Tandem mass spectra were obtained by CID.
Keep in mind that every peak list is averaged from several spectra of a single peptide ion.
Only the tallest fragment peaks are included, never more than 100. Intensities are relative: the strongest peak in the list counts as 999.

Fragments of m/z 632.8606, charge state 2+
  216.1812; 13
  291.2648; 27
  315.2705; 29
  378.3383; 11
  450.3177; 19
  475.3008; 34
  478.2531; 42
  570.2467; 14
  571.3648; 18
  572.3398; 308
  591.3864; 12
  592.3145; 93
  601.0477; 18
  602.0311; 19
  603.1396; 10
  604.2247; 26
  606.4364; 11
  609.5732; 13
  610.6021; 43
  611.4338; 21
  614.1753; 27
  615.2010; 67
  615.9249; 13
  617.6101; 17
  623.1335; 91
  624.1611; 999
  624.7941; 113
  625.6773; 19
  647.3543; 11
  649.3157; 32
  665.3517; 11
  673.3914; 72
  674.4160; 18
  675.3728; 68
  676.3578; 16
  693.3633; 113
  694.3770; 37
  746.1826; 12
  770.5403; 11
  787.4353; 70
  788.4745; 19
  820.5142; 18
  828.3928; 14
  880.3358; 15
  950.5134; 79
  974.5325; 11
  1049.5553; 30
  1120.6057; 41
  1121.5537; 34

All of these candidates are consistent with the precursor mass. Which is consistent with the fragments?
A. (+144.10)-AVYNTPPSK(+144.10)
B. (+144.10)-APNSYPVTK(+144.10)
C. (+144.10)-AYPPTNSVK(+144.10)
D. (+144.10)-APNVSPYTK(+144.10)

Answer: A

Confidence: firm
Annotation:
m/z 475.3008: y3
m/z 572.3398: y4
m/z 673.3914: y5
m/z 787.4353: y6
m/z 950.5134: y7
m/z 1049.5553: y8
m/z 592.3145: b4
m/z 693.3633: b5
m/z 974.5325: b8
m/z 675.3728: b5-18
m/z 676.3578: b5-17
m/z 694.3770: b5 iso1